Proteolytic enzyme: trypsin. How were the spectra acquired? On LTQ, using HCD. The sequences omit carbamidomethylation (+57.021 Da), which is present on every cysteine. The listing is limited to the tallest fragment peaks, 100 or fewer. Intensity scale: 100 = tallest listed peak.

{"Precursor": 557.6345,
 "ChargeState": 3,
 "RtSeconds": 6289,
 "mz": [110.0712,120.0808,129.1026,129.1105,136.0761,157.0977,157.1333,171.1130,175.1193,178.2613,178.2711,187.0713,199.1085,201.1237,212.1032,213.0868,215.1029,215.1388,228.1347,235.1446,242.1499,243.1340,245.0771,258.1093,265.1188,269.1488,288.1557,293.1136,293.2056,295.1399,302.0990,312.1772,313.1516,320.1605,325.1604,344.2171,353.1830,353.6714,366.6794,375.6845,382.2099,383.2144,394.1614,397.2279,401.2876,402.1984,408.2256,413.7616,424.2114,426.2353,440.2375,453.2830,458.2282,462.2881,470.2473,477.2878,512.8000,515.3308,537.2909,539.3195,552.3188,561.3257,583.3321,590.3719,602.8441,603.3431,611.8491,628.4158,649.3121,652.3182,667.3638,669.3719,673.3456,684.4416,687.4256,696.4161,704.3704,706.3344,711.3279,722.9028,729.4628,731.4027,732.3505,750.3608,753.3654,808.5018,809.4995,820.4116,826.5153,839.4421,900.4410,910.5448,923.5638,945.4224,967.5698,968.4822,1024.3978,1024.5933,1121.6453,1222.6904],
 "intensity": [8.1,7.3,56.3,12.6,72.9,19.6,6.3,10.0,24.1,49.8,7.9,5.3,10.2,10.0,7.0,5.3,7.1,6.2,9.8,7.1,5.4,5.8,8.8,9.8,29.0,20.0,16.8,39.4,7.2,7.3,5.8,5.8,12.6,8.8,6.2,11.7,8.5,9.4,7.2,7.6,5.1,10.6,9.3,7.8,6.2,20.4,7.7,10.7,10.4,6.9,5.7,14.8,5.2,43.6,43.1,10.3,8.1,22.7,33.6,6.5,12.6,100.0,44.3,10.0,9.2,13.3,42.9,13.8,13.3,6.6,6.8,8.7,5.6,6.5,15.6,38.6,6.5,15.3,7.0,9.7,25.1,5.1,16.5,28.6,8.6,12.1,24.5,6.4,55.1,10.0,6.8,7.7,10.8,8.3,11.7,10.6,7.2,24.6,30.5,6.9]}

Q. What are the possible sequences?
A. GVYETPGGTILLSAHR 99%

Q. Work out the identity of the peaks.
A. {"immonium H": 110.0712, "a2": 129.1026, "immonium Y": 136.0761, "b2": 157.0977, "int TP-28": 171.1130, "y1": 175.1193, "int TP": 199.1085, "int LS": 201.1237, "int PGG": 212.1032, "int TI": 215.1388, "int YE-28": 265.1188, "int YE": 293.1136, "y2": 312.1772, "int TPGG": 313.1516, "b3": 320.1605, "y3": 383.2144, "int YET": 394.1614, "int PGGTI": 426.2353, "y4": 470.2473, "y10(2+)": 512.8000, "int PGGTIL": 539.3195, "y11-18(2+)": 552.3188, "y11(2+)": 561.3257, "y5": 583.3321, "y12-18(2+)": 602.8441, "y12-18(2+) 13C": 603.3431, "y12(2+)": 611.8491, "y13-18(2+)": 667.3638, "y6": 696.4161, "y7": 809.4995, "y8": 910.5448, "y9": 967.5698, "y10": 1024.5933, "y11": 1121.6453, "y12": 1222.6904}

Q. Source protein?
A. Argininosuccinate synthase (argG, Q2K3B7), residues 277 to 292.